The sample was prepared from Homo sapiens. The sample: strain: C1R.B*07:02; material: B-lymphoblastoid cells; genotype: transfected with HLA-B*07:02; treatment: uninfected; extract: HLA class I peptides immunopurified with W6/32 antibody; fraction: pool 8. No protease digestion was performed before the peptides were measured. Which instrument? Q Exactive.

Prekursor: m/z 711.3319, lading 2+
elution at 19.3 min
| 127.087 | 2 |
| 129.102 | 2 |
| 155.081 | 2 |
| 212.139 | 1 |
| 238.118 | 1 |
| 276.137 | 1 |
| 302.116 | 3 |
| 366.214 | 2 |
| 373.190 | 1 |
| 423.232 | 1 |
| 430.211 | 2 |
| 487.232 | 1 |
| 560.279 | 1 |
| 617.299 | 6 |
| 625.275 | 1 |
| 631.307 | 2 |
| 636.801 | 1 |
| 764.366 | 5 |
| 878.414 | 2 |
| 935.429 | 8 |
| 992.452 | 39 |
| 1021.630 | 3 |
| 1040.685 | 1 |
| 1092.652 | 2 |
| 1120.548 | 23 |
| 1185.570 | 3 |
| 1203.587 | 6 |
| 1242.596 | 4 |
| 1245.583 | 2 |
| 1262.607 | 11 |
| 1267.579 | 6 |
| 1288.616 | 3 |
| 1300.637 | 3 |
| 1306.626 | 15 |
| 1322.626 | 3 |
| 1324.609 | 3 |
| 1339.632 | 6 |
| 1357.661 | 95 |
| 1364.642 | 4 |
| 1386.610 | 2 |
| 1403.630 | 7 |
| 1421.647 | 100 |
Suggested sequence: GPM[Oxidation]KGGNFGGRSSGP (99%)
Calculated mass: 1420.6517 Da | Matched intensity: 59% | Bonds covered: 9 of 14 | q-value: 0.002 | Order taken from the database: G10-P15
Ions assigned:
* 1421.647 = precursor
* 992.452 = y11
* 1120.548 = y12
* 935.429 = y10
* 1267.579 = y13
* 617.299 = y7
* 1203.587 = y13-CH4SO
* 764.366 = y8
* 1364.642 = y14
* 1242.596 = b14-CH4SO
* 1185.570 = b13-CH4SO
* 1300.637 = y14-CH4SO
* 302.116 = b3
* 127.087 = a2
* 878.414 = y9
* 430.211 = b4
* 155.081 = b2
* 366.214 = b4-CH4SO
* 487.232 = b5
* 373.190 = PM[Oxidation]K internal
* 423.232 = b5-CH4SO
* 238.118 = b3-CH4SO
* 560.279 = y6